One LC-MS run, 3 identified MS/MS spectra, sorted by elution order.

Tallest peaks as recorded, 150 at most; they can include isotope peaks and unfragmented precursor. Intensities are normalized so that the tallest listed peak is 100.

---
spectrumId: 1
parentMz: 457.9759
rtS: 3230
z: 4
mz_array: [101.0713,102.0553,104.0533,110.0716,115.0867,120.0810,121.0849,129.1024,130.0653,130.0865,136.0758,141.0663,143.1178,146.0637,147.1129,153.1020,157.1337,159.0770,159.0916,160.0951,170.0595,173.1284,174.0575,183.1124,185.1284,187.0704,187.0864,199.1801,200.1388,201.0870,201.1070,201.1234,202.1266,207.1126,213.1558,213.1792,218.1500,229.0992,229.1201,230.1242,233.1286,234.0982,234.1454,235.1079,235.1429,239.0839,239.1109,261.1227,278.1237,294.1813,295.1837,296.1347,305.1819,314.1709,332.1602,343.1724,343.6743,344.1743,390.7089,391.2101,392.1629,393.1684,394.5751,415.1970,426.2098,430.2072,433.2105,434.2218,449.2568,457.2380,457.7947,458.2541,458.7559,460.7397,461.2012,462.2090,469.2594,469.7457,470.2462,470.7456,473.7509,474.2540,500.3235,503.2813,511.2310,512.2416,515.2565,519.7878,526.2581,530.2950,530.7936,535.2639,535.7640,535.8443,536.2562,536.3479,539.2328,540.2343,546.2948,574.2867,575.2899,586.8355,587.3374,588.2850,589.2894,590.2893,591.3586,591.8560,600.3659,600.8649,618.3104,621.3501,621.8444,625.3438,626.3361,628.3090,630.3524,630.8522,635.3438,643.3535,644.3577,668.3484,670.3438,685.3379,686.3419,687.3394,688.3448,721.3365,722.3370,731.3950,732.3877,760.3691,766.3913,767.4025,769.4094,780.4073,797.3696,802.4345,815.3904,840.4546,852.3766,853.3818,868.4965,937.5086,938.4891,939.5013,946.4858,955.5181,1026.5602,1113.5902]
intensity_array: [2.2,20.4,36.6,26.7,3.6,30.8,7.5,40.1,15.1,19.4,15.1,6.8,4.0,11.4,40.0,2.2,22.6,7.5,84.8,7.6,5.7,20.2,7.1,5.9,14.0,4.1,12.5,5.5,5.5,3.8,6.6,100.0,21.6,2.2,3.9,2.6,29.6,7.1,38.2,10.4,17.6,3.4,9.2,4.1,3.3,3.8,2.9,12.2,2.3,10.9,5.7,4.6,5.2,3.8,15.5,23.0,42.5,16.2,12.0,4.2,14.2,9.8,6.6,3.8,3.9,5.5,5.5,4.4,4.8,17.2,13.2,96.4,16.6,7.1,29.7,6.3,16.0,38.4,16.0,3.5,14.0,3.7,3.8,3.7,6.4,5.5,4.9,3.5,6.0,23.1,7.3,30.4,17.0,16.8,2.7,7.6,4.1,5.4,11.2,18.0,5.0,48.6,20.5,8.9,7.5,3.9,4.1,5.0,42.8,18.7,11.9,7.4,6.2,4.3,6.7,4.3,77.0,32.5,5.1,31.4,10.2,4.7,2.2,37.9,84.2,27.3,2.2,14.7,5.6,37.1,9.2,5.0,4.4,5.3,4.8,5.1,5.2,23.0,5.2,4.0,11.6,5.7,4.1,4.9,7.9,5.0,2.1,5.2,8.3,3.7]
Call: PYAELWMGTHPRGDAK - very strong, 99%
Modified residues: none; Intensity explained: 38%; Protein: Mannose-6-phosphate isomerase (Mpi, Q924M7); Measured neutral mass: 1827.874 Da; Order not fixed by the main ion series: P1-Y2, G8-T9, R12-D14
Fragment annotation:
147.11 → y1
218.15 → y2
546.29 → y5
643.35 → y6
780.41 → y7
390.71 → y7++
938.49 → y9
469.75 → y9++
535.26 → y10++
628.31 → y11++
261.12 → b2
332.16 → b3
461.20 → b4
574.29 → b5
760.37 → b6
129.10 → y1-H2O
130.09 → y1-NH3
200.14 → y2-H2O
201.12 → y2-NH3
187.09 → y4-NH3++
625.34 → y6-H2O
626.34 → y6-NH3
460.74 → y9-H2O++
526.26 → y10-H2O++
797.37 → b14-H2O++
233.13 → a2
433.21 → a4
278.12 → GTH-H2O internal
296.13 → GTH internal
314.17 → AEL internal
426.21 → PRGD internal
102.06 → imm(E)
104.05 → imm(M)
110.07 → imm(H)
136.08 → imm(Y)
159.09 → imm(W)
160.10 → imm(W) 13C
202.13 → y2-NH3 13C
391.21 → y7++ 13C
462.21 → b4 13C
470.25 → y9++ 13C
470.75 → y9++ 13C2
535.76 → y10++ 13C
575.29 → b5 13C
644.36 → y6 13C

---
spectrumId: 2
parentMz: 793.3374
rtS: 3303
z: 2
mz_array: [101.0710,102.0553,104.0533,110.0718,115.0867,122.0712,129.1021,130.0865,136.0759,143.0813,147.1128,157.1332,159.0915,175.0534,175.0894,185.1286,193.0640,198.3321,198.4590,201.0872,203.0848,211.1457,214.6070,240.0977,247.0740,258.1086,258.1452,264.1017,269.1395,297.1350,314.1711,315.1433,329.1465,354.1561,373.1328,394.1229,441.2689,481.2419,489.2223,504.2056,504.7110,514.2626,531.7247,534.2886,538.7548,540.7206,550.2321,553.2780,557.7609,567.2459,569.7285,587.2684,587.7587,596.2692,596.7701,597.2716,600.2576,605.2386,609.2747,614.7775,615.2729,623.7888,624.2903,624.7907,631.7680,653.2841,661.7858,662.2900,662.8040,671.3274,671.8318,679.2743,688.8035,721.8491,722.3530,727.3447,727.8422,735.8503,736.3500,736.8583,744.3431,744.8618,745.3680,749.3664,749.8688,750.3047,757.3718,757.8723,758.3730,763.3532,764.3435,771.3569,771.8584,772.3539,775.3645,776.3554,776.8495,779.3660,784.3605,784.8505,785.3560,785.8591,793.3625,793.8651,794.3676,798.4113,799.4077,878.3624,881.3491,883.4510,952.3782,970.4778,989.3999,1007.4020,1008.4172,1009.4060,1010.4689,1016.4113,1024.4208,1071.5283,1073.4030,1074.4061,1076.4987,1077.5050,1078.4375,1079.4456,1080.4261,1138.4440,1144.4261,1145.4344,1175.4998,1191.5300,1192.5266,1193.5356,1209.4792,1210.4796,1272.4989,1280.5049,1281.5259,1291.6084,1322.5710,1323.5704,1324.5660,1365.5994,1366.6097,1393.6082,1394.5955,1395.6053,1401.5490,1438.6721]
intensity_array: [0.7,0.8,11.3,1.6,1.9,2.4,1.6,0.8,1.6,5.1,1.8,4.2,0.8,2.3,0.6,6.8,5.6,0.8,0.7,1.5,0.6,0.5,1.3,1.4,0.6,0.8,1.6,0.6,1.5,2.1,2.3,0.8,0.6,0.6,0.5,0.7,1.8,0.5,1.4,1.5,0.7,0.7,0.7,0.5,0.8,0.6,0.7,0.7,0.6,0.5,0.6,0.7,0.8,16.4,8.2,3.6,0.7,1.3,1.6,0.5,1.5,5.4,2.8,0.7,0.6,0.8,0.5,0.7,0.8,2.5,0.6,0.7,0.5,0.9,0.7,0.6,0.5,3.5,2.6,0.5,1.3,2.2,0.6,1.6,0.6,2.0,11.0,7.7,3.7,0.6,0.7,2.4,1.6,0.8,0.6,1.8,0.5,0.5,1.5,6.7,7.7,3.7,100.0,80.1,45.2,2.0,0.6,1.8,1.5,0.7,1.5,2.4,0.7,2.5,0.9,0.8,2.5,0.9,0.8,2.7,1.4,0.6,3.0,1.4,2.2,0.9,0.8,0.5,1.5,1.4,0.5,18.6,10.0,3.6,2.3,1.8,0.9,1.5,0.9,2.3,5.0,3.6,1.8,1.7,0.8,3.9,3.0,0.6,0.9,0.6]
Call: LAEQAERYDDMAAC - very strong, 99%
Modified residues: none; Intensity explained: 24%; Measured neutral mass: 1584.660 Da; Order not fixed by the main ion series: L1-A2, Q4-A5, E6-R7, A13-C14
Fragment annotation:
193.06 → y2
264.10 → y3
1073.40 → y9
1272.50 → y11
1401.55 → y12
185.13 → b2
314.17 → b3
798.41 → b7
481.24 → b8++
1076.50 → b9
538.75 → b9++
1191.53 → b10
596.27 → b10++
1322.57 → b11
661.79 → b11++
1393.61 → b12
175.05 → y2-H2O
587.27 → b10-H2O++
587.76 → b10-NH3++
157.13 → a2
329.15 → AEQ internal
394.12 → YDD internal
101.07 → imm(Q)
102.06 → imm(E)
104.05 → imm(M)
136.08 → imm(Y)
596.77 → b10++ 13C
597.27 → b10++ 13C2
662.29 → b11++ 13C
799.41 → b7 13C
1074.41 → y9 13C
1077.51 → b9 13C
1192.53 → b10 13C
1193.54 → b10 13C2
1323.57 → b11 13C
1324.57 → b11 13C2

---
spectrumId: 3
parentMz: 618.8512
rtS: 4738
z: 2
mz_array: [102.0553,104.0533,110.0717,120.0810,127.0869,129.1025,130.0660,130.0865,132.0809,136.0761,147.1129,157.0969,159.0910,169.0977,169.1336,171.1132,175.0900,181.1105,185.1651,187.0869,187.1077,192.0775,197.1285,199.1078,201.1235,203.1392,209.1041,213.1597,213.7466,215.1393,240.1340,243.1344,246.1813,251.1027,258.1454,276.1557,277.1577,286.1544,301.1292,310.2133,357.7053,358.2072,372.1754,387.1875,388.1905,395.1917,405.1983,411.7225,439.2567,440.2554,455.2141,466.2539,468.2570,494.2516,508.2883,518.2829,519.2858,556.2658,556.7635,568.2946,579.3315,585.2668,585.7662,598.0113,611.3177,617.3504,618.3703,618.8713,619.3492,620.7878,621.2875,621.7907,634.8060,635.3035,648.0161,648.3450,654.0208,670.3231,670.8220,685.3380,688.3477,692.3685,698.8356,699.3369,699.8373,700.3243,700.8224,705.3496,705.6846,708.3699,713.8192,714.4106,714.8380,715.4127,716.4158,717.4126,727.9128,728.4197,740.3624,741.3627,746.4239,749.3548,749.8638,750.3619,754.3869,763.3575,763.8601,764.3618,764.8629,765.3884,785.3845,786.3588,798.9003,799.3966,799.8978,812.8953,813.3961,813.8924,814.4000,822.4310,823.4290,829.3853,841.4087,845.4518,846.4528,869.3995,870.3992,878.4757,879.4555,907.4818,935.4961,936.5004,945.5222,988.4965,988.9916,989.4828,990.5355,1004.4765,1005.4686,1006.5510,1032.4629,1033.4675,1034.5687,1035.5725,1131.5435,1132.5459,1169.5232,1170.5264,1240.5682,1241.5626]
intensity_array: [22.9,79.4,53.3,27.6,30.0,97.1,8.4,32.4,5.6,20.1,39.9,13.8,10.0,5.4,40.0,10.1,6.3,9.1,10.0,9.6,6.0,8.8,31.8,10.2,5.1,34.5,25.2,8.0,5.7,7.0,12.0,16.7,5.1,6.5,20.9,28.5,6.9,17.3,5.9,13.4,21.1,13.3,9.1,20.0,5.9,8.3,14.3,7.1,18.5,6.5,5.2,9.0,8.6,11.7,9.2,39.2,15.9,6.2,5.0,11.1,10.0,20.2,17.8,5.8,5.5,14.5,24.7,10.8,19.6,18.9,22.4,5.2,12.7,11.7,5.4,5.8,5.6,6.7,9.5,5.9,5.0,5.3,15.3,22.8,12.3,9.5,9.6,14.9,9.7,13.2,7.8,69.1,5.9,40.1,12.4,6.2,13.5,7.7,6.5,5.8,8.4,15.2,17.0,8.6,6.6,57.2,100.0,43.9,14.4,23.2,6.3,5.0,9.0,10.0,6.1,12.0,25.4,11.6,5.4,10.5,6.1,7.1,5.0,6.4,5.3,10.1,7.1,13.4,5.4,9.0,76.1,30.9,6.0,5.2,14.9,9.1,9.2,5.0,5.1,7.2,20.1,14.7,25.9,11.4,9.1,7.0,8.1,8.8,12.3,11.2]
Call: VSHALAEGLGVIA - strong, 85%
Modified residues: none; Intensity explained: 15%; Protein: Triosephosphate isomerase (Tpi1, P17751); Measured neutral mass: 1235.688 Da; Order not fixed by the main ion series: V1-S2, H3-L5, I12-A13
Fragment annotation:
203.14 → y2
187.11 → b2
508.29 → b5
579.33 → b6
708.37 → b7
765.39 → b8
878.48 → b9
935.50 → b10
468.26 → b10++
1034.57 → b11
169.10 → b2-H2O
102.06 → imm(E)
110.07 → imm(H)
936.50 → b10 13C
1035.57 → b11 13C

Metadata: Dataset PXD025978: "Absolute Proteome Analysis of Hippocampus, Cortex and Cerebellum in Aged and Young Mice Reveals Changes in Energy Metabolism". In terms of species, the sample is from Mus musculus. Recorded for this sample: strain: C57BL/10J; extract: SDS lysate, MED FASP LysC and trypsin digest. Proteins were cut into peptides with trypsin. The spectra come from Q Exactive HF, and fragmentation was by HCD.